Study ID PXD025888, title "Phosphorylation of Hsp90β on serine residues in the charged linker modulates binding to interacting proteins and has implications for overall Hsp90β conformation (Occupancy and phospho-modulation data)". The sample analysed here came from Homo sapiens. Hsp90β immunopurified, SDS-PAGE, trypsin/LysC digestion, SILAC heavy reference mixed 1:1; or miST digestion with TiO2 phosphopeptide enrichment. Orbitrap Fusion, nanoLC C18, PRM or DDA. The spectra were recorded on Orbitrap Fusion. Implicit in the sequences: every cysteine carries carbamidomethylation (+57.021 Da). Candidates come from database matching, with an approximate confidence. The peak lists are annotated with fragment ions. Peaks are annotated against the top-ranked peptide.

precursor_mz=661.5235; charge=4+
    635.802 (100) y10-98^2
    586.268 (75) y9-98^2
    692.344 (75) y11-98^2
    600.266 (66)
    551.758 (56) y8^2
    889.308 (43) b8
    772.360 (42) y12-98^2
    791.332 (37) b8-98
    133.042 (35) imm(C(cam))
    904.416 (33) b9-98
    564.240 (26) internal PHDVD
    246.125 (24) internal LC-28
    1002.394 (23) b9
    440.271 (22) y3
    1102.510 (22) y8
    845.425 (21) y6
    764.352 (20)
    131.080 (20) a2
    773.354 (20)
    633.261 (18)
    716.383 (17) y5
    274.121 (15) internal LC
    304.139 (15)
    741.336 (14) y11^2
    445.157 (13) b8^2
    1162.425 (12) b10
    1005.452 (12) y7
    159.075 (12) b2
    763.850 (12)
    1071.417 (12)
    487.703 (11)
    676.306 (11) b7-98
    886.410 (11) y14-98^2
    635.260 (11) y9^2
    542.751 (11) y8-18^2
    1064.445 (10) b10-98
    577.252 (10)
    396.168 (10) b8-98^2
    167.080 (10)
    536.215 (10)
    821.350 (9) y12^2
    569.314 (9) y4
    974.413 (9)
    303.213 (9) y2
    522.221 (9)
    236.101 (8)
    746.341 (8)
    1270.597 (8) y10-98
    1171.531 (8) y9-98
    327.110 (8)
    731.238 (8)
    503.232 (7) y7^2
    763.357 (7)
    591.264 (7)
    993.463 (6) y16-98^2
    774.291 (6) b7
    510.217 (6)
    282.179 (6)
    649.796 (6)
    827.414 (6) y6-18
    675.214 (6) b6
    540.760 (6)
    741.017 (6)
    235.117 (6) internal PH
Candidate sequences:
* SAS[Phospho]PHDVDLCLVS[Phospho]PCEFEHRK: favoured
* S[Phospho]ASPHDVDLCLVS[Phospho]PCEFEHRK: outside chance
Protein's organism: Homo sapiens; Observed mass: 2642.065 Da